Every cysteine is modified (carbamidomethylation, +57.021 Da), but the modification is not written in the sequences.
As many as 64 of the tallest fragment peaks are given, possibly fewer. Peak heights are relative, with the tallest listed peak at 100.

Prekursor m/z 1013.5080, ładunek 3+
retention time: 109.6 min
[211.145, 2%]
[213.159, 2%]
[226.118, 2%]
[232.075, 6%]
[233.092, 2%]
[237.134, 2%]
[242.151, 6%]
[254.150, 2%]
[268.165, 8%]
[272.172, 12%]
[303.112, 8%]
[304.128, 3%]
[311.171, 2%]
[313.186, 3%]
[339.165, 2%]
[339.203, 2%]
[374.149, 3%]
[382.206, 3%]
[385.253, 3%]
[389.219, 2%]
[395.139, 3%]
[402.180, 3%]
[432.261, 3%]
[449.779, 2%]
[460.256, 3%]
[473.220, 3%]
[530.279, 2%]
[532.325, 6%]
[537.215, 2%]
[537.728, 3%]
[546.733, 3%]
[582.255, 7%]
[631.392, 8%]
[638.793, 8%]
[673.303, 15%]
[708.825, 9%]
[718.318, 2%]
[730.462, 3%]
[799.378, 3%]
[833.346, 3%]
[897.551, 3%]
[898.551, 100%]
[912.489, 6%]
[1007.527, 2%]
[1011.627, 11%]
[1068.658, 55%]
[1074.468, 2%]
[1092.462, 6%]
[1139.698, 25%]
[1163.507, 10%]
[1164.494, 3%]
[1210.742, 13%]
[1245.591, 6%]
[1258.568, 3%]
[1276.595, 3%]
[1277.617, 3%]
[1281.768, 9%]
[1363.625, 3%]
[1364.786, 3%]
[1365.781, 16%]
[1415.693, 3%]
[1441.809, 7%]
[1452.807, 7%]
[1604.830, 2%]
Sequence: AVACASTGDTSAALSAYCAAAGIPAVVFLPR
How sure: high
Alternatives: -
PTMs: only the fixed ones
Elemental formula: C132H212N36O42S2
Precursor error: +0.7 ppm
Explained intensity: 71%
Bonds covered: 21 of 30
Protein: Threonine synthase (thrC, Q1D6W7)
Protein's organism: Myxococcus xanthus
Observed mass: 3037.502 Da
Labelled peaks:
272.172 y2
385.253 y3
532.325 y4
631.392 y5
730.462 y6
898.551 y8
449.779 y8++
1011.627 y9
1068.658 y10
1139.698 y11
1210.742 y12
1281.768 y13
1441.809 y14
242.151 b3
402.180 b4
473.220 b5
718.318 b8
833.346 b9
1092.462 b12
1163.507 b13
1276.595 b14
1363.625 b15
1258.568 b14-H2O
211.145 IP internal
232.075 AC internal
268.165 GIP internal
303.112 ACA internal
313.186 AAGI internal
339.203 AGIP internal
374.149 CAAA internal
395.139 AYC internal

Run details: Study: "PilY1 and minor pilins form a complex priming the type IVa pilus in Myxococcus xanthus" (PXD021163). Material from Myxococcus xanthus DK 1622 was analysed. Sample conditions: strain: DK1622 derivative. The protein sample was treated with trypsin for digestion. Analysis was carried out on Q Exactive.